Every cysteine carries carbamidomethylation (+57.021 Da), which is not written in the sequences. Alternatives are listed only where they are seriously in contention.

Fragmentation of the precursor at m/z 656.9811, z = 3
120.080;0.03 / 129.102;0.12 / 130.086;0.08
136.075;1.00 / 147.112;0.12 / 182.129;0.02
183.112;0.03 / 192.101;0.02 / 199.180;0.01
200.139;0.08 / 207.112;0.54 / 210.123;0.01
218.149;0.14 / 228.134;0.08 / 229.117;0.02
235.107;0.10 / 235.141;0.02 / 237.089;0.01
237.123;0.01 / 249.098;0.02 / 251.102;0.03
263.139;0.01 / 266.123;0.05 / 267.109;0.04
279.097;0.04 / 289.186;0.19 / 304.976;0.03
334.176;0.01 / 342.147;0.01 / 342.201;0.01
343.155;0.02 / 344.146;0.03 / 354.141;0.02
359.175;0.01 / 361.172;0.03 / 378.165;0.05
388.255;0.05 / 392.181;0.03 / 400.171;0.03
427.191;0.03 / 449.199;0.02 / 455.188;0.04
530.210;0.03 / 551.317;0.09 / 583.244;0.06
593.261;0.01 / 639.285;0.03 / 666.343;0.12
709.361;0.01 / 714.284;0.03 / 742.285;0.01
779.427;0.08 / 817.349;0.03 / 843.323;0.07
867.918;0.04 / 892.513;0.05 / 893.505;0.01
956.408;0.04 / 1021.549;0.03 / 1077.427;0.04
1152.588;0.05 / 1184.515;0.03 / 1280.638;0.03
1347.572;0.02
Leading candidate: AYTSEHQMELLDYVAAK (high, 99%)
Intensity explained: 82%
Bonds covered: 12 of 16
Protein match: Meiotic recombination protein DMC1/LIM15 homolog (Dmc1, Q61880)
Residues: 193-209
Species: Mus musculus
Order not fixed by the main ion series: A1-Y2, T3-E5, H6-Q7
Fragment matches:
147.11	y(1) +K
218.15	y(2) +A
289.19	y(3) +A
388.26	y(4) +V
551.32	y(5) +Y
666.34	y(6) +D
779.43	y(7) +L
892.51	y(8) +L
1021.55	y(9) +E
1152.59	y(10) +M
709.36	y(12)²⁺ +HQ
867.92	y(15)²⁺ +TSE
235.11	b(2) +AY
817.35	b(7)
1077.43	b(9) +ME
129.10	y(1)-H2O
130.09	y(1)-NH3
200.14	y(2)-H2O
400.17	b(7)-H2O²⁺
530.21	b(9)-H2O²⁺
207.11	a(2)
229.12	internal LD
235.14	internal YV-CO
249.10	internal EH-H2O
251.10	internal DY-CO
263.14	internal YV
266.12	internal HQ
267.11	internal EH
279.10	internal DY
334.18	internal YVA
342.20	internal LLD
354.14	internal SEH
378.17	internal DYV
392.18	internal LDY
449.20	internal DYVA
455.19	internal TSEH
136.08	imm. Y

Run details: The sample under study is from Mus musculus. Conditions of this sample: material: male germ cells; fraction: fraction 2. Digestion enzyme: trypsin. The peptide ions were fragmented by HCD; the mass spectrometer was Q Exactive HF.